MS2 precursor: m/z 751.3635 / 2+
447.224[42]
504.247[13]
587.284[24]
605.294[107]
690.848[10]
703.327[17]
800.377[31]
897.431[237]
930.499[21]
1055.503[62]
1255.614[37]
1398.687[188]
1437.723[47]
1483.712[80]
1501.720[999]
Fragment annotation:
| m/z | ion |
|---|---|
| 1501.720 | p |
| 897.431 | y8 |
| 605.294 | b5 |
| 1055.503 | y10 |
| 447.224 | b3 |
| 1255.614 | y11 |
| 800.377 | y7 |
| 587.284 | b5-H2O |
| 703.327 | y6 |
| 504.247 | b4 |
Call: M[Oxidation]VK[Lactyl]GTPPPSDQEK
Conf.: 90%
PTMs: oxidation on M1 and lactylation on K3
Formula: C63H104N16O24S
Precursor mass error: -0.4 ppm
Cleavages seen: 6 of 12
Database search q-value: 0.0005
Observed mass: 1500.712 Da

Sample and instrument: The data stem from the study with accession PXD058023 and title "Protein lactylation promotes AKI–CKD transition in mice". Organism of origin: Mus musculus. Sample conditions: material: kidney. Proteins were subjected to digestion with trypsin. The spectra were recorded on timsTOF Pro. Fragment m/z values are singly charged equivalents where a charge could be assigned, and as recorded otherwise.